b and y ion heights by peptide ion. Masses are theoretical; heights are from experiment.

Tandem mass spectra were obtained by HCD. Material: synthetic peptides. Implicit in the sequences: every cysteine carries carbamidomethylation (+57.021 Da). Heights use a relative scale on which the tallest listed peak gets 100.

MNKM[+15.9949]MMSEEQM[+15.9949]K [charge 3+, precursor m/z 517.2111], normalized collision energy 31
<pre>
* 767.3240 ... 100 (y6)
* 709.7928 ... 76 (y11(2+))
* 652.2615 ... 46 (b5)
* 551.2494 ... 35 (y4)
* 652.7713 ... 35 (y10(2+))
* 680.2920 ... 31 (y5)
* 147.1128 ... 30 (y1)
* 521.2211 ... 23 (b4)
* 294.1482 ... 19 (y2)
* 898.3645 ... 18 (y7)
* 246.0907 ... 14 (b2)
* 326.6344 ... 14 (b5(2+))
* 1029.4049 ... 14 (y8)
* 374.1856 ... 13 (b3)
* 1176.4403 ... 13 (y9)
* 422.2068 ... 9 (y3)
* 783.3020 ... 5 (b6)
* 261.1142 ... 4 (b4(2+))
* 384.1656 ... 2 (y6(2+))
* 449.6859 ... 2 (y7(2+))
* 515.2061 ... 2 (y8(2+))
</pre>

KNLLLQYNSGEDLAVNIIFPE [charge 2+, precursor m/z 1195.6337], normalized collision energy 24
<pre>
* 943.5045 ... 100 (b17(2+))
* 245.1132 ... 90 (y2)
* 392.1816 ... 64 (y3)
* 1073.5808 ... 57 (b19(2+))
* 1000.0466 ... 50 (b18(2+))
* 886.9625 ... 43 (b16(2+))
* 829.9410 ... 18 (b15(2+))
* 780.4069 ... 12 (b14(2+))
* 582.3973 ... 10 (b5)
* 710.4559 ... 9 (b6)
* 873.5193 ... 7 (b7)
* 469.3133 ... 6 (b4)
* 505.2657 ... 6 (y4)
* 732.3926 ... 4 (y6)
* 744.8883 ... 4 (b13(2+))
</pre>

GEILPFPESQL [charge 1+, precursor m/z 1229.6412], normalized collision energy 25
<pre>
* 817.4091 ... 100 (y7)
* 573.2878 ... 84 (y5)
* 930.4931 ... 17 (y8)
* 1098.5466 ... 9 (b10)
* 657.3607 ... 8 (b6)
* 300.1554 ... 6 (b3)
* 883.4560 ... 5 (b8)
* 970.4880 ... 5 (b9)
* 413.2395 ... 4 (b4)
* 347.1925 ... 3 (y3)
* 510.2922 ... 3 (b5)
* 720.3563 ... 3 (y6)
* 1043.5771 ... 2 (y9)
* 754.4134 ... 1 (b7)
</pre>